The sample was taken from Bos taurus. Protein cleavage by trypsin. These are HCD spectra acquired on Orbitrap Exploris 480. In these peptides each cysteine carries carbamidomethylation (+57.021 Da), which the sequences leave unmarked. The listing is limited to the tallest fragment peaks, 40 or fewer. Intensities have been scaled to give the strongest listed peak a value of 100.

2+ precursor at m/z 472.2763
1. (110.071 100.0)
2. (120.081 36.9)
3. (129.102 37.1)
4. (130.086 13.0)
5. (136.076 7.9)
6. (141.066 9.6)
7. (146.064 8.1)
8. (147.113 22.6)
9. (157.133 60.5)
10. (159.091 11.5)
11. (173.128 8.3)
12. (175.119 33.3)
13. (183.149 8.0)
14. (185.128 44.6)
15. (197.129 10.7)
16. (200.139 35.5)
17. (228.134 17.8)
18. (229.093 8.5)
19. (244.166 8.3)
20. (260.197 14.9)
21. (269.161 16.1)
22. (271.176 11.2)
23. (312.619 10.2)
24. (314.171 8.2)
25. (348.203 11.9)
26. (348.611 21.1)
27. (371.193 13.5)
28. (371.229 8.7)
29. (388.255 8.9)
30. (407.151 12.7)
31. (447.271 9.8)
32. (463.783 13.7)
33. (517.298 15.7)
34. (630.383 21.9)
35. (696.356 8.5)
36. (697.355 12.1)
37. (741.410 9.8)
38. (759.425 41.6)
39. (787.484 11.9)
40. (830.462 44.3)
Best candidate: LAELEQLK
Match confidence: 0.99
Mods: none
Precursor error: -0.6 ppm
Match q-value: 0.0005
Protein match: Vimentin (VIM, P48616)
Protein positions: 132-139
Protein's organism: Bos taurus
Measured neutral mass: 942.538 Da
Order taken from the database: none
Peak assignments:
1. (110.071 100.0) unknown
2. (120.081 36.9) unknown
3. (129.102 37.1) y1-H2O
4. (130.086 13.0) y1-NH3
5. (136.076 7.9) unknown
6. (141.066 9.6) unknown
7. (146.064 8.1) unknown
8. (147.113 22.6) y1
9. (157.133 60.5) a2
10. (159.091 11.5) unknown
11. (173.128 8.3) unknown
12. (175.119 33.3) unknown
13. (183.149 8.0) unknown
14. (185.128 44.6) b2
15. (197.129 10.7) unknown
16. (200.139 35.5) unknown
17. (228.134 17.8) unknown
18. (229.093 8.5) unknown
19. (244.166 8.3) unknown
20. (260.197 14.9) y2
21. (269.161 16.1) unknown
22. (271.176 11.2) unknown
23. (312.619 10.2) unknown
24. (314.171 8.2) b3
25. (348.203 11.9) unknown
26. (348.611 21.1) unknown
27. (371.193 13.5) internal-LEQ
28. (371.229 8.7) y3-NH3
29. (388.255 8.9) y3
30. (407.151 12.7) unknown
31. (447.271 9.8) unknown
32. (463.783 13.7) unknown
33. (517.298 15.7) y4
34. (630.383 21.9) y5
35. (696.356 8.5) unknown
36. (697.355 12.1) unknown
37. (741.410 9.8) y6-H2O
38. (759.425 41.6) y6
39. (787.484 11.9) unknown
40. (830.462 44.3) y7